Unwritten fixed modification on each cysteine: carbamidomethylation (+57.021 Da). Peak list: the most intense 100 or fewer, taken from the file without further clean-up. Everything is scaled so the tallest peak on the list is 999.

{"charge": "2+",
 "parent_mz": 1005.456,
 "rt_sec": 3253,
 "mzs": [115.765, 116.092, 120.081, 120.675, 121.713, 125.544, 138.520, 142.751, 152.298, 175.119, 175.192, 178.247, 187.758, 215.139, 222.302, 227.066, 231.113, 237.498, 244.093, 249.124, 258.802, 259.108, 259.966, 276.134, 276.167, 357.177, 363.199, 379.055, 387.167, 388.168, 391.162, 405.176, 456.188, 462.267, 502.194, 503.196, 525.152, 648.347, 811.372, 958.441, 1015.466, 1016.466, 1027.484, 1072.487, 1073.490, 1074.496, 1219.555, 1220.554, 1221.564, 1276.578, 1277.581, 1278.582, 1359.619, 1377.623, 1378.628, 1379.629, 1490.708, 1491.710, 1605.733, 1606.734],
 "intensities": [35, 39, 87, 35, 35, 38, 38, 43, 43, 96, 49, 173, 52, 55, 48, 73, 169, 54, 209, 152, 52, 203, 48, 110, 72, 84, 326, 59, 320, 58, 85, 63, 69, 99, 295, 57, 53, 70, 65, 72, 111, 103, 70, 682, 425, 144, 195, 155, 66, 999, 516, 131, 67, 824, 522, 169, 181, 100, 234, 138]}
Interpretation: EFQDLTGFGGFM[Dioxidation]WVSTR
Probability correct: 0.90
Formula: C91H128N22O28S
Monoisotopic mass: 2008.8989 Da
Matched intensity: 87%
Explained peaks:
ion	m/z
Imm-F	120.08
y1	175.12
internal LT	215.14
internal QD	244.09
a2	249.12
b2-H2O	259.11
internal FQ	276.13
y2	276.17
internal QDL	357.18
y3	363.20
b3-H2O	387.17
b3-H2O M+1	388.17
internal FQD	391.16
b3	405.18
y4	462.27
b4-H2O	502.19
b4-H2O M+1	503.20
y5	648.35
y6	811.37
y7	958.44
y8	1015.47
y8 M+1	1016.47
y9	1072.49
y9 M+1	1073.49
y9 M+2	1074.50
y10	1219.56
y10 M+1	1220.55
y10 M+2	1221.56
y11	1276.58
y11 M+1	1277.58
y11 M+2	1278.58
y12-H2O	1359.62
y12	1377.62
y12 M+1	1378.63
y12 M+2	1379.63
y13	1490.71
y13 M+1	1491.71
y14	1605.73
y14 M+1	1606.73

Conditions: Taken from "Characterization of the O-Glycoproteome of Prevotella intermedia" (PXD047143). Sample origin: Prevotella intermedia ATCC 25611 = DSM 20706. Sample details: strain: ATCC 25611. The sample was digested using trypsin. Acquisition instrument: Orbitrap Fusion Lumos.